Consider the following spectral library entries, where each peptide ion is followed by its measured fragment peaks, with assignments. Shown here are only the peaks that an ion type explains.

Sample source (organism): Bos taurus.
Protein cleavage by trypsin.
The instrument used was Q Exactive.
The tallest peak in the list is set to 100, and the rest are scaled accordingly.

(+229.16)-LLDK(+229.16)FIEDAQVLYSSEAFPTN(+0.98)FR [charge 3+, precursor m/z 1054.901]
BEGIN PEAKS
101.07 <11> imm. Q
102.06 <6> imm. E
120.08 <35> imm. F
136.08 <29> imm. Y
171.11 <4> int(PT-28)
175.12 <21> y1
199.11 <7> int(PT)
230.17 <63> tag ion
305.16 <4> y2-17
322.19 <100> y2
343.25 <8> b1
456.34 <4> b2
464.81 <5> b4(2+)
538.35 <4> b5(2+)
571.37 <12> b3
594.89 <5> b6(2+)
635.31 <8> y5
659.42 <9> b7(2+)
716.93 <30> b8(2+)
752.44 <13> b9(2+)
807.46 <5> b10-18(2+)
816.47 <32> b10(2+)
866.00 <19> b11(2+)
922.56 <10> b12(2+)
1069.49 <5> y9
1156.51 <6> y10
1191.15 <4> b17(2+)
1319.59 <8> y11
1432.67 <5> y12
END PEAKS
Certainty: 0.99

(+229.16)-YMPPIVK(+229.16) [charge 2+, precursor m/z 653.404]
BEGIN PEAKS
104.05 <3> imm. M
136.08 <23> imm. Y
183.15 <5> int(PI-28)
211.14 <4> int(PI)
230.17 <100> tag ion
308.20 <5> int(PPI)
343.25 <4> y4(2+)
365.24 <18> a1
376.28 <42> y1
391.77 <9> y5(2+)
393.23 <47> b1
407.27 <6> int(PPIV)
475.34 <18> y2
496.28 <12> a2
524.27 <32> b2
588.43 <4> y3
621.33 <2> b3
685.48 <17> y4
782.53 <40> y5
831.46 <3> b5
913.57 <6> y6
END PEAKS
Certainty: 0.99

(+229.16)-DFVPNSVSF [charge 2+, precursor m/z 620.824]
BEGIN PEAKS
120.08 <46> imm. F
159.11 <6> int(SV-28)
166.09 <36> y1
184.11 <3> int(PN-28)
187.11 <5> int(SV)
202.08 <2> int(NS)
212.10 <20> int(PN)
230.17 <14> tag ion
235.11 <4> y2-18
253.12 <22> y2
256.13 <2> int(SVS-18)
274.14 <2> int(SVS)
281.12 <27> int(PNS-18)
299.13 <10> int(PNS)
345.20 <22> b1
464.27 <13> a2
492.27 <52> b2
563.34 <20> a3
591.33 <100> b3
688.39 <2> b4
774.43 <2> a5
802.43 <12> b5
861.47 <4> a6
871.45 <15> b6-18
889.46 <12> b6
END PEAKS
Certainty: 0.99

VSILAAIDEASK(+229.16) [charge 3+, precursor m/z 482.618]
BEGIN PEAKS
102.06 <22> imm. E
115.09 <3> int(AA-28)
143.08 <5> int(AA)
157.13 <17> int(LA-28)
159.11 <8> a2
169.10 <3> b2-18
173.13 <11> int(SI-28)
185.13 <23> int(LA)
187.11 <11> b2
199.18 <6> int(IL-28)
201.12 <12> int(SI)
217.08 <14> int(DE-28)
227.18 <7> int(IL)
229.12 <8> int(ID)
230.17 <28> tag ion
232.16 <7> y2(2+)
245.08 <20> int(DE)
256.16 <16> int(LAA)
282.18 <18> b3-18
298.21 <5> int(ILA)
300.15 <5> int(AID)
300.19 <6> b3
316.11 <4> int(DEA)
371.19 <3> int(AAID)
376.28 <56> y1
445.30 <3> y2-18
463.31 <100> y2
466.30 <4> b5-18
516.33 <4> y3-18
534.34 <41> y3
537.34 <5> b6-18
555.35 <4> b6
645.37 <7> y4-18
663.38 <11> y4
760.40 <5> y5-18
778.41 <16> y5
END PEAKS
Certainty: 0.99

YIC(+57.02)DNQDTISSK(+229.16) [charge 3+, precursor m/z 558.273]
BEGIN PEAKS
101.07 <6> imm. Q
133.04 <19> imm. C(cam)
136.08 <69> imm. Y
173.13 <3> int(IS-28)
199.07 <4> int(DT-18)
201.12 <2> int(IS)
217.08 <2> int(DT)
230.17 <42> tag ion
243.11 <4> int(NQ)
244.09 <2> int(QD)
249.16 <47> a2
274.12 <2> int(IC(+57.02))
276.06 <12> int(C(+57.02)D)
277.15 <12> b2
358.13 <3> int(DNQ)
376.28 <36> y1
390.11 <11> int(C(+57.02)DN)
437.19 <6> b3
463.31 <42> y2
518.17 <5> int(C(+57.02)DNQ)
532.33 <5> y3-18
550.34 <100> y3
552.21 <3> b4
663.42 <12> y4
666.25 <2> b5
764.48 <4> y5
END PEAKS
Certainty: 0.99